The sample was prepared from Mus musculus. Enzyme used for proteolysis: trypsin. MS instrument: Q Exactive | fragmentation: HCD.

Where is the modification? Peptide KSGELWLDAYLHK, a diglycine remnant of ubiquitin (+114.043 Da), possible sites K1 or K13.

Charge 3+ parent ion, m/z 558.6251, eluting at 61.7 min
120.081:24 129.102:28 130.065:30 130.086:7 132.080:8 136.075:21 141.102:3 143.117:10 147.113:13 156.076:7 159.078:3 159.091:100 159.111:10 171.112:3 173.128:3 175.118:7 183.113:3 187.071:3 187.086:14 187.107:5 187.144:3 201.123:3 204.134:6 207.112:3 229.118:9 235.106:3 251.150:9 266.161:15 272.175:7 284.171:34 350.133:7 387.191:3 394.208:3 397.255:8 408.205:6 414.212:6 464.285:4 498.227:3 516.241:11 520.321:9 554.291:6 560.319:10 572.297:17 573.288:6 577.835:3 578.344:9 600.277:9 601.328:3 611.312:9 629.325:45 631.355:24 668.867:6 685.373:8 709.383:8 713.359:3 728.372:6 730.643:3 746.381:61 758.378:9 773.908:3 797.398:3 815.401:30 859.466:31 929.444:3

Evidence: y2 at 284.171, b5 at 629.325 and y6 at 746.381. Fits K1. Does not fit K13. Assigned site K1: K[GG]SGELWLDAYLHK.

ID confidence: firm
Peak assignments:
129.102,y1-H2O
130.086,y1-NH3
136.075,immonium Y
147.113,y1
159.078,internal GE-CO
159.091,immonium W
187.071,internal GE
201.123,internal LD-CO
207.112,internal AY-CO
229.118,internal LD
235.106,internal AY
251.150,internal LH
266.161,y2-H2O
284.171,y2
350.133,internal DAY
397.255,y3
408.205,b6++
414.212,internal YLH
498.227,b4-H2O
516.241,b4
560.319,y4
601.328,a5
611.312,b5-H2O
629.325,b5
631.355,y5
728.372,y6-H2O
746.381,y6
797.398,b6-H2O
815.401,b6
859.466,y7